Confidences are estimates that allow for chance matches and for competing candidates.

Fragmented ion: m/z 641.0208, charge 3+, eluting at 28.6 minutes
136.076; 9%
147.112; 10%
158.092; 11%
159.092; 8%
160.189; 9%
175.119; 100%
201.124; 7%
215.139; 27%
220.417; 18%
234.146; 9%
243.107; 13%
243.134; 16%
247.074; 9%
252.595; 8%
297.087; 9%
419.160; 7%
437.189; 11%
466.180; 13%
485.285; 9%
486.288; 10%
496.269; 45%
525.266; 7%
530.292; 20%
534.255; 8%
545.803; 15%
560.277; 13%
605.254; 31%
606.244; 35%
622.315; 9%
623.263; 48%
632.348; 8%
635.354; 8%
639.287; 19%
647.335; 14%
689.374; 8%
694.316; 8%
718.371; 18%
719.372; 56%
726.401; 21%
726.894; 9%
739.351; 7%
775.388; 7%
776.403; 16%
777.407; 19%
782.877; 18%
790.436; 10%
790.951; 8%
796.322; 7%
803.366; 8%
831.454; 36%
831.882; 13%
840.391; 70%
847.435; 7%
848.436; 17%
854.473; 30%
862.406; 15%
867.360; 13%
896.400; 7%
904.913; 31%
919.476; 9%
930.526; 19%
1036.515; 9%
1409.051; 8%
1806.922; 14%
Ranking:
  ANGVKPSTVHVISTPQASK	confident, 99%
PTMs: none | Molecular formula: C83H141N25O27 | Backbone bonds with an ion: 10 of 18 | From protein: E3 ubiquitin-protein ligase pellino homolog 2 (PELI2, Q9HAT8) | Measured neutral mass: 1920.041 Da
Peaks accounted for:
y1	147.11
y2	234.15
y5	530.29
y7	718.37
y8	831.45
y9	930.53
y14++	726.40
y15++	790.44
b3	243.11
b9	854.47
b10++	496.27
b11++	545.80
a2	158.09

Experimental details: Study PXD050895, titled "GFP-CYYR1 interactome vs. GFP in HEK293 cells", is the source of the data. The biological source of the sample is Homo sapiens. The sample: strain: HEK293; material: cell lysate; extract: GFP-Trap affinity pull-down. Digestion protease: trypsin. Peptides were fragmented with HCD and the spectra were recorded on Q Exactive HF-X.